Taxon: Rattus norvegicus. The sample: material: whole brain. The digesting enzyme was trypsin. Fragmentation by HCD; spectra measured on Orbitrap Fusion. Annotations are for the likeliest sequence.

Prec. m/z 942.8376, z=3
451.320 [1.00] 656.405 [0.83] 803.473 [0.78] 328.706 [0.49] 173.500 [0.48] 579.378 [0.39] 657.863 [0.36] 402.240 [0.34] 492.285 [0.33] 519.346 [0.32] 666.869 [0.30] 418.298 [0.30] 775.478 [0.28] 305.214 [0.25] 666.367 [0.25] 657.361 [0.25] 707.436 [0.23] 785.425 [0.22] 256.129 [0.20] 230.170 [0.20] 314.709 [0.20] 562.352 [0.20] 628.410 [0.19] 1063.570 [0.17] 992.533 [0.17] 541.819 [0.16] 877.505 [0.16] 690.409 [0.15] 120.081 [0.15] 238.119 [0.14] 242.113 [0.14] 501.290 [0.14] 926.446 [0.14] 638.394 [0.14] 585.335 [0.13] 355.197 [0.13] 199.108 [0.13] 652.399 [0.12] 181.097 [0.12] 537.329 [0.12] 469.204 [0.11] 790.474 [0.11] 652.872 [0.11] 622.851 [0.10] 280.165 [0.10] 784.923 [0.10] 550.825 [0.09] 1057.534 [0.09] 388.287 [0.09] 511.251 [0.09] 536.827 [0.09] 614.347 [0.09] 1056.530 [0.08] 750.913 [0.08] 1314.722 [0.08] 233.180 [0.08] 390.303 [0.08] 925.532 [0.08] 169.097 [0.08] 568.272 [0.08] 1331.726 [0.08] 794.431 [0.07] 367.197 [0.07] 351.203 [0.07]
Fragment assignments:
120.081  immonium F
169.097  int. PA
181.097  int. PT-H2O
199.108  int. PT
238.119  int. SPA-H2O
242.113  int. GSP
256.129  int. SPA
305.214  whole tag
328.706  b3 2+
390.303  a1
402.240  b4 2+
418.298  b1
451.320  y1
492.285  b6-H2O 2+
501.290  b6 2+
519.346  b2
541.819  b7-H2O 2+
550.825  b7 2+
562.352  y2-NH3
579.378  y2
585.335  b8-H2O 2+
622.851  b9 2+
628.410  a3
638.394  b3-H2O
656.405  b3
657.361  b10-H2O 2+
657.863  b10-H2O 2+ iso1
666.367  b10 2+
666.869  b10 2+ iso1
690.409  y3-NH3
707.436  y3
775.478  a4
784.923  b13-H2O 2+
790.474  y4-CH4SO
803.473  b4
877.505  y5-CH4SO
992.533  y6-CH4SO
1056.530  y6
1057.534  y6 iso1
1063.570  y7-CH4SO
1331.726  b10
Top hit: (tmtpro)-LTHFPTVSGSPASLADSM(ox)QQK(tmtpro)
Estimated probability: 99%
Close rivals: n/a
Share of listed intensity explained: 78%
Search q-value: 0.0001
From protein: MCTS family member 2 (Hm13, A0A8I6A6G8)
Taxon: Rattus norvegicus
Neutral mass: 2825.491 Da
Residues whose order the peaks leave open: P5-T6, S8-G9, P11-A15, D16-M18